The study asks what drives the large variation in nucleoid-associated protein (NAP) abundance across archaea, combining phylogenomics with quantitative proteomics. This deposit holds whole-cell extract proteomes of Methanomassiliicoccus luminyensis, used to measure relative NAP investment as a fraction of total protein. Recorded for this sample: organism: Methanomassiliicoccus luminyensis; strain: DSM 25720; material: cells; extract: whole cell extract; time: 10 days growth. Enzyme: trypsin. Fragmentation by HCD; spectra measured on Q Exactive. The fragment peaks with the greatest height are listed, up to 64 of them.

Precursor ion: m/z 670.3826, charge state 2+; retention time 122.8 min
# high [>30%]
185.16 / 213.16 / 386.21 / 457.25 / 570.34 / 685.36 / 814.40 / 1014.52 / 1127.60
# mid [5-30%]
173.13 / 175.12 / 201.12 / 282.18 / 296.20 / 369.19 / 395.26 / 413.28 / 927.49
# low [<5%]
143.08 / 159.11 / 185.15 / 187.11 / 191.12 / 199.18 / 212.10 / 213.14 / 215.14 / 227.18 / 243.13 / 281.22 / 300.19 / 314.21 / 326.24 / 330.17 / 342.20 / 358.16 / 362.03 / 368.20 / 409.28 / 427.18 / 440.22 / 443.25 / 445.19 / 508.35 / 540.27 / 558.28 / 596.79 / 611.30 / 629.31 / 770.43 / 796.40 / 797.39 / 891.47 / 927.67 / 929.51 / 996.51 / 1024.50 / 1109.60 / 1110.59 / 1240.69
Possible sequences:
1) VLISLEDLAPNR (0.99)
Monoisotopic mass: 1338.7507 Da
Share of listed intensity explained: 93%
Measured neutral mass: 1338.751 Da
Stretches of unproven order: P10-N11
Interpreted peaks: int(IS-CO) (173.13), y1 (175.12), a2 (185.16), int(LI-CO) (199.18), int(IS) (201.12), int(PN) (212.10), b2 (213.16), int(LE-CO) (215.14), int(LI) (227.18), int(LE) (243.13), int(LAP) (282.18), int(LIS-H2O) (296.20), int(LIS) (314.21), b3 (326.24), int(SLE) (330.17), int(LED) (358.16), y3-H2O (368.20), y3-NH3 (369.19), y3 (386.21), b4-H2O (395.26), b4 (413.28), y4-NH3 (440.22), int(ISLE) (443.25), int(SLED) (445.19), y4 (457.25), b5-H2O (508.35), y5 (570.34), y6 (685.36), b7 (770.43), y7-H2O (796.40), y7 (814.40), y8 (927.49), y9-H2O (996.51), y9 (1014.52), y10-H2O (1109.60), y10-NH3 (1110.59), y10 (1127.60), y11 (1240.69)